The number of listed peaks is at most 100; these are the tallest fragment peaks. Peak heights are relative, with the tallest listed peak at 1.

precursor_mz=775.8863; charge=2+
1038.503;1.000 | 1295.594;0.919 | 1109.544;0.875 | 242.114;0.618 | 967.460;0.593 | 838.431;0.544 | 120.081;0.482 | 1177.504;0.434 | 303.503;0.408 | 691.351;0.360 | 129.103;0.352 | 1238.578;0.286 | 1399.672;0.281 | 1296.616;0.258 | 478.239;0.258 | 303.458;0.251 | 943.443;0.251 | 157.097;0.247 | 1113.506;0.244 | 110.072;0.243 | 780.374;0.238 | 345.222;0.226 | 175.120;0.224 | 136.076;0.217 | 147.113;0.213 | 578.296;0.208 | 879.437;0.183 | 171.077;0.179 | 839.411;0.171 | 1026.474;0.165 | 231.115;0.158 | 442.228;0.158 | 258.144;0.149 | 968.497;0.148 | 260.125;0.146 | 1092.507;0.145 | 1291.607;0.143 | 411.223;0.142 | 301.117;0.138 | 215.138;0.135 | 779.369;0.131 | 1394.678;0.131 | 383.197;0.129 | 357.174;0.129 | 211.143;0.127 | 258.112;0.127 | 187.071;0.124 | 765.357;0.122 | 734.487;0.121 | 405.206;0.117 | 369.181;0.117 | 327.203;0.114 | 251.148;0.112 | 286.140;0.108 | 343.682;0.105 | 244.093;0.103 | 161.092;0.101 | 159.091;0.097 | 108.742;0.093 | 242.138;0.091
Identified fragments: y1 175.12; y3 478.24; y5 691.35; y6 838.43; y7 967.46; y8 1038.50; y9 1109.54; y10 1238.58; y11 1295.59; y12 1394.68; b2 157.10; b5 442.23; y9-17 1092.51; a2 129.10; int(GE) 187.07; int(VGE) 286.14; int(VGEA) 357.17; F immonium 120.08; W immonium 159.09
Candidate sequences:
1) GVVGEAAEFNVW[Oxidation]TR (fair)

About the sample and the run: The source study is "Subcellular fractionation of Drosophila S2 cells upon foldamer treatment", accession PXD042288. Species: Drosophila melanogaster. The study examines how synthetic foldamers that mimic double-stranded DNA affect the chromatin-bound proteome, with a focus on interference with the origin recognition complex. Drosophila cells were grown with 10 µM foldamer or without foldamer for 48 h, then separated into subcellular fractions for proteomic comparison. Experimental condition: material: cultured cells; medium: Schneider's Drosophila medium; time: 48 h. Protein cleavage by trypsin. Peptides were fragmented with HCD and the spectra were recorded on Q Exactive HF.